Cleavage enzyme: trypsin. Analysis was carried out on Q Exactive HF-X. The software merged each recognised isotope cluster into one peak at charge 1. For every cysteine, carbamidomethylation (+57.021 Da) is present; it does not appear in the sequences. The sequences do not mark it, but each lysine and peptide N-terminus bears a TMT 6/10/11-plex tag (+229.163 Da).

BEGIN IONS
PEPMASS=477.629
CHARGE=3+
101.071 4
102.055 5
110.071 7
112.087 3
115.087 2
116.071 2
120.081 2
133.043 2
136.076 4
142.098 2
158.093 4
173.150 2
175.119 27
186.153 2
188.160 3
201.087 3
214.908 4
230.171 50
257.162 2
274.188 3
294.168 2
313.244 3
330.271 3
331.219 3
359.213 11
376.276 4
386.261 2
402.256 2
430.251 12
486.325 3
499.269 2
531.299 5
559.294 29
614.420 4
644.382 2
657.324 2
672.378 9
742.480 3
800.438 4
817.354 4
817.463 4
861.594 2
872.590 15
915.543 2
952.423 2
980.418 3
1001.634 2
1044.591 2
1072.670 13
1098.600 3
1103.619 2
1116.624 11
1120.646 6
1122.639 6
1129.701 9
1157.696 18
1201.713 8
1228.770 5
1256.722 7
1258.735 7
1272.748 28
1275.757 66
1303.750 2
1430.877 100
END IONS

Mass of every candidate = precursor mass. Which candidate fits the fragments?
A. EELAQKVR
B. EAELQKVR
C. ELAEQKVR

The peptide is EAELQKVR (B).

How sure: 99%
Labelled peaks:
mz,ion
175.119,y1
274.188,y2
872.590,y5
1001.634,y6
1072.670,y7
359.213,b1
430.251,b2
559.294,b3
672.378,b4
800.438,b5
1157.696,b6
158.093,y1-NH3
257.162,y2-NH3
614.420,y3-NH3
742.480,y4-NH3
331.219,a1
402.256,a2
531.299,a3
644.382,a4
1129.701,a6
1430.877,precursor
101.071,immonium Q
102.055,immonium E
112.087,immonium R-NH3
230.171,tag ion